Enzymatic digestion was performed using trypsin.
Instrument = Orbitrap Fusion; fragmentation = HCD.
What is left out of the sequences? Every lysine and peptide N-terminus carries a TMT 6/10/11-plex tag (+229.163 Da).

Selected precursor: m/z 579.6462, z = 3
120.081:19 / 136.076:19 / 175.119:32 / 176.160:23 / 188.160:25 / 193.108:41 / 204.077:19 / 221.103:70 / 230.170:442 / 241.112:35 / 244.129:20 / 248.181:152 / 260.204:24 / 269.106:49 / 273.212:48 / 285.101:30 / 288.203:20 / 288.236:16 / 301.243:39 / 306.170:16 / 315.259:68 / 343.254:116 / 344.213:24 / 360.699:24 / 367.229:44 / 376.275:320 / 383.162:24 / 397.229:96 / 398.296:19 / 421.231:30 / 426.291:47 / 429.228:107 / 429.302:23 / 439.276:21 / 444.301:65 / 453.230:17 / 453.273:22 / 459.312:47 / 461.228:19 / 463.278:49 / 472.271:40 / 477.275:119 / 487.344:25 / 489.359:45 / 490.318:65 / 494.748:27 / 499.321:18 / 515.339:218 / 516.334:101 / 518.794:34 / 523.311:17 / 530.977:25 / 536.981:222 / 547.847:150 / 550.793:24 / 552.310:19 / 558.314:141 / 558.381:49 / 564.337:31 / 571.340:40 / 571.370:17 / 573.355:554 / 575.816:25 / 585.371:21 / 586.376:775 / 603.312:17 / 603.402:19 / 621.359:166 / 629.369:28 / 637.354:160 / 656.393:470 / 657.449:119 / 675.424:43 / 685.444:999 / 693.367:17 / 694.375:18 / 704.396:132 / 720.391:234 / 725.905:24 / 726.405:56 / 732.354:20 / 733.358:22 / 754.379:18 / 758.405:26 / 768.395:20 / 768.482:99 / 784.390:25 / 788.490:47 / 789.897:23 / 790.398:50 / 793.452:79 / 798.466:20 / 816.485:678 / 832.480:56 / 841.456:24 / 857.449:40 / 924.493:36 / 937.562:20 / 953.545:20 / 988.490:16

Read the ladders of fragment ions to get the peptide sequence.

The 3+ precursor at m/z 579.6462 corresponds to a neutral mass of 1735.917 Da.

Reading the y ions from the C-terminus, with water plus a proton (19.018) as the start:
y1 376.275: +357.257 = K(+229.16)
y2 523.311: +147.036 = M(+15.99)
y? 637.354: +114.043 = perhaps N, or G + G
y? 784.390: +147.036 = M(+15.99)
Gap between the last y ion and the whole peptide (MH+): 952.53 = a stretch of undetermined residues

b ladder, starting at 1.007 for a proton, read from the N-terminus:
b1 343.254: +342.247 = L/I with the terminal +229.16
b2 444.301: +101.047 = T
b3 515.339: +71.038 = A
b4 586.376: +71.037 = A
b5 685.444: +99.068 = V
b6 816.485: +131.041 = M
b7 953.545: +137.060 = H

These singly charged ions give only part of the sequence: LTAAVMHM(+15.99)<114.043>M(+15.99)K. L stands for leucine or isoleucine, which have the same mass.

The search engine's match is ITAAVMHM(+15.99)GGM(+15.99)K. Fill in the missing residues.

Gap 114.043 -> GG (114.043)
Whole peptide: calculated 1735.919 Da, measured 1735.917.

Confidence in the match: near certain
Peaks accounted for: 230.170 -> intact tag; 241.112 -> internal MH-CO; 244.129 -> internal TAA; 269.106 -> internal MH; 285.101 -> internal HM(+15.99); 315.259 -> a1; 343.254 -> b1; 376.275 -> y1; 426.291 -> b2-H2O; 429.228 -> y6-CH4SO++; 444.301 -> b2; 459.312 -> y2-CH4SO; 461.228 -> y6++; 477.275 -> b7++; 487.344 -> a3; 515.339 -> b3; 516.334 -> y3-CH4SO; 523.311 -> y2; 550.793 -> b8++; 558.314 -> precursor-CH4SO+++; 558.381 -> a4; 573.355 -> y4-CH4SO; 586.376 -> b4; 637.354 -> y4; 657.449 -> a5; 685.444 -> b5; 720.391 -> y5-CH4SO; 784.390 -> y5; 788.490 -> a6; 798.466 -> b6-H2O; 816.485 -> b6; 857.449 -> y6-CH4SO; 953.545 -> b7; 988.490 -> y7-CH4SO